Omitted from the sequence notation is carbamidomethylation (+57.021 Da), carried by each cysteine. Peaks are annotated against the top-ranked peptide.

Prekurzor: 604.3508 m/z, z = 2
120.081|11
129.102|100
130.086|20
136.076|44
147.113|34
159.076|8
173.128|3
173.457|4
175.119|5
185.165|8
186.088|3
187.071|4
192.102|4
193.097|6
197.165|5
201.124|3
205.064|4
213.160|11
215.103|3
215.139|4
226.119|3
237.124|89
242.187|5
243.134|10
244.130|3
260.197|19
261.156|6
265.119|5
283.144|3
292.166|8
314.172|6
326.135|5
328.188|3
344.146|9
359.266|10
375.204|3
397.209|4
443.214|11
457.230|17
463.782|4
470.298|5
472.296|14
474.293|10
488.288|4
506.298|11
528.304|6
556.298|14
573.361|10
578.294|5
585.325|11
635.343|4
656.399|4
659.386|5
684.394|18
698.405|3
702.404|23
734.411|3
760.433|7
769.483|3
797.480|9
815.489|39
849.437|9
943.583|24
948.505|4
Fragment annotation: 147.113 y1, 260.197 y2, 359.266 y3, 474.293 y4, 573.361 y5, 702.404 y6, 815.489 y7, 943.583 y8, 472.296 y8(2+), 265.119 b2, 506.298 b4, 635.343 b5, 734.411 b6, 849.437 b7, 948.505 b8, 129.102 y1-H2O, 130.086 y1-NH3, 242.187 y2-H2O, 684.394 y6-H2O, 797.480 y7-H2O, 463.782 y8-NH3(2+), 375.204 b3-H2O, 488.288 b4-H2O, 237.124 a2, 185.165 int VI-CO, 213.160 int VI, 215.103 int VD, 215.139 int LE-CO, 243.134 int LE, 292.166 int YK, 314.172 int VDV, 326.135 int EVD-H2O, 328.188 int DVI, 344.146 int EVD, 443.214 int EVDV, 457.230 int LEVD, 470.298 int KLEV, 136.076 imm Y
Proposed peptide: TYKLEVDVIK [99%]
Formula: C56H94N12O17
Cleavages seen: 8 of 9
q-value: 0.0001
Protein: Alanine--tRNA ligase (alaS, D5RBP3)
Neutral mass: 1206.687 Da
Order not fixed by the main ion series: T1-Y2

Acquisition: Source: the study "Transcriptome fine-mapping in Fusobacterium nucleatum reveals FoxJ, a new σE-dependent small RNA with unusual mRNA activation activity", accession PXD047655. Organism of origin: Fusobacterium nucleatum subsp. nucleatum ATCC 23726. The sample: strain: ATCC 23726; material: cells; genome: NZ_CP028109.1. Digest: trypsin. Instrument = Orbitrap Fusion; fragmentation = HCD.